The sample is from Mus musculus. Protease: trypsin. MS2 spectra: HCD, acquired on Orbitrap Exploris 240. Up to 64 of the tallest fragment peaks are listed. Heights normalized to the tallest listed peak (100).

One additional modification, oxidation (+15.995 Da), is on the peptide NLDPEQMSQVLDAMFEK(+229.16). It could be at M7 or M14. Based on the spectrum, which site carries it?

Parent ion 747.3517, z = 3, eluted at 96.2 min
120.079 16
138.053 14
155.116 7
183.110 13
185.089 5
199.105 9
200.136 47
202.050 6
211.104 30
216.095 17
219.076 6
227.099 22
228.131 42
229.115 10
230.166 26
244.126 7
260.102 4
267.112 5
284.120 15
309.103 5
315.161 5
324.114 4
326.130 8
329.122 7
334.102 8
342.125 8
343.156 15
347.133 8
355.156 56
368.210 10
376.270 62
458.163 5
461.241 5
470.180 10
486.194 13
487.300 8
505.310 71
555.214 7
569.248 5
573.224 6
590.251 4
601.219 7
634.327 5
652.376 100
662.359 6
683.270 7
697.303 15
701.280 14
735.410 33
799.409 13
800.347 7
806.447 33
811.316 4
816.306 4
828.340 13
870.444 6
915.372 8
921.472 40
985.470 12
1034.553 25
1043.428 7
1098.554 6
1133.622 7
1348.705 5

The site is M14: NLDPEQMSQVLDAM(+15.99)FEK(+229.16). Placement on M14 fits y4 at 799.409, b7 at 828.340 and y6 at 985.470; placement on M7 does not.

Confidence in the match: 99%
Peak annotations: 652.376 = y3 | 505.310 = y2 | 376.270 = y1 | 355.156 = PEQ internal | 200.136 = a2 | 228.131 = b2 | 921.472 = y6-CH4SO | 735.410 = y4-CH4SO | 806.447 = y5-CH4SO | 211.104 = b2-NH3 | 230.166 = intact tag | 1034.553 = y7-CH4SO | 227.099 = PE internal | 216.095 = SQ internal | 120.079 = imm(F) | 343.156 = b3 | 697.303 = b6 | 701.280 = PEQMSQ internal | 799.409 = y4 | 486.194 = PEQM internal | 828.340 = b7 | 985.470 = y6 | 470.180 = DPEQ internal | 229.115 = LD internal | 199.105 = PE-CO internal | 487.300 = y2-H2O | 326.130 = b3-NH3 | 915.372 = b8 | 334.102 = DAM(+15.99) internal | 342.125 = DPE internal | 347.133 = QMS internal | 800.347 = a7 | 1133.622 = y8-CH4SO | 1043.428 = b9 | 329.122 = QMS-H2O internal | 219.076 = MS internal | 573.224 = PEQMS internal | 1098.554 = y7 | 870.444 = y5 | 315.161 = a3 | 569.248 = b5 | 1348.705 = y10-CH4SO | 260.102 = QM internal | 811.316 = b7-NH3 | 324.114 = DPE-H2O internal